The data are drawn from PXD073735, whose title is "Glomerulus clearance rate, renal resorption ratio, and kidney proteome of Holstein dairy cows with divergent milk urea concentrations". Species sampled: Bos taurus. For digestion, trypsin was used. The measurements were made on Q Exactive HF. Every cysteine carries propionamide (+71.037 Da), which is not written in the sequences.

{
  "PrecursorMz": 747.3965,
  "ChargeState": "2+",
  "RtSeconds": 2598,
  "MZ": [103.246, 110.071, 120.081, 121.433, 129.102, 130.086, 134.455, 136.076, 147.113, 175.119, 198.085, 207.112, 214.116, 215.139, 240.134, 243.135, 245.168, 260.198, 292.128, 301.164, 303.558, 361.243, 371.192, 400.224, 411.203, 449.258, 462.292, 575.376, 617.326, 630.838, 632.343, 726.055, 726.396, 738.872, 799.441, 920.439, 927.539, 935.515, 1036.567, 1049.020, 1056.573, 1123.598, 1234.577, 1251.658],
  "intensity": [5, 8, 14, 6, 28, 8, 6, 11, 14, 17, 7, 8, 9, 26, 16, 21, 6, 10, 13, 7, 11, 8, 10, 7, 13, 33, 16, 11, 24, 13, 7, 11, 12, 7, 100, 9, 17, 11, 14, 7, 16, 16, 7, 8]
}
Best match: LEQSTCSVITTLK, probability 0.99
PTMs: only the fixed ones | Molecular formula: C63H112N16O23S | Calculated mass: 1492.7807 Da | Mass error: -1.5 ppm | Species: Bos taurus | Stretches of unproven order: L1-E2, C6-V8
Ion assignments: 129.102 = y1-H2O; 215.139 = a2; 617.326 = y11-H2O^2+; 243.135 = b2; 462.292 = y4; 1123.598 = y10; 147.113 = y1; 1036.567 = y9; 575.376 = y5; 935.515 = y8; 260.198 = y2; 371.192 = b3; 1251.658 = y11; 361.243 = y3; 130.086 = y1-NH3